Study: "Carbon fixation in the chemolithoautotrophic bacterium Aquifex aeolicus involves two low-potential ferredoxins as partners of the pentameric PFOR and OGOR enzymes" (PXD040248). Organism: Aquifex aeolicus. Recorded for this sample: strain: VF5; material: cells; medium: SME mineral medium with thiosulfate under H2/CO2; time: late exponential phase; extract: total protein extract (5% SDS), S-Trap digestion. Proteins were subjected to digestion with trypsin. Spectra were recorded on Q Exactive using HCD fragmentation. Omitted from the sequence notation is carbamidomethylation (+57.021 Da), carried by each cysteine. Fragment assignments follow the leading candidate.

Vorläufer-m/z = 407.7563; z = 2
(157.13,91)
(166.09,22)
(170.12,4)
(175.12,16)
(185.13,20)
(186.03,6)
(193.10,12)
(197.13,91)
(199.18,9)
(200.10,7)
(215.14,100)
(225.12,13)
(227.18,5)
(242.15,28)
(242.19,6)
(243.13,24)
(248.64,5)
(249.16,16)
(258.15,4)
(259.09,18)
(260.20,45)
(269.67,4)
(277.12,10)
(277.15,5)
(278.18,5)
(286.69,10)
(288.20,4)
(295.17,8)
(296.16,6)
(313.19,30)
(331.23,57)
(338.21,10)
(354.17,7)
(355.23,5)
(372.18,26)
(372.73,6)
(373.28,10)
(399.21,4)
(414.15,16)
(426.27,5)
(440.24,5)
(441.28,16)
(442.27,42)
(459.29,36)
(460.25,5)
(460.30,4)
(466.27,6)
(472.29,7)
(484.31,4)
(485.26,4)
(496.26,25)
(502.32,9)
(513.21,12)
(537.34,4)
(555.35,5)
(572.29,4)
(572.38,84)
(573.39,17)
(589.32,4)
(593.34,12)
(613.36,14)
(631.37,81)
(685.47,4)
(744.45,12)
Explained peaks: 215.14 a_2; 572.38 y_5; 331.23 y_3; 260.20 y_2; 442.27 y_4-NH3; 459.29 y_4; 313.19 int(LQA); 243.13 b_2; 441.28 y_4-H2O; 225.12 b_2-H2O; 338.21 b_3-H2O; 286.69 y_5^2+; 242.19 y_2-H2O; 466.27 b_4-H2O; 555.35 y_5-NH3; 426.27 int(ILQA); 278.18 y_5-NH3^2+; 355.23 int(ILQ)
Putative peptide: EILQALK
P(correct): 99%
Modified residues: none | Molecular formula: C37H67N9O11 | Calculated mass: 813.4960 Da | Explained intensity: 42% | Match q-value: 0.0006 | From protein: HupH hydrogenase expression protein C-terminal domain-containing protein (aq_669, O66900) | Position in protein: 11-17 | Observed mass: 813.498 Da | Residues whose order the peaks leave open: E1-I2, L6-K7
Likely interfering peptide: AIEEILK [z=2] - 185.13 b_2; 373.28 y_3; 502.32 y_4; 631.37 y_5; 744.45 y_6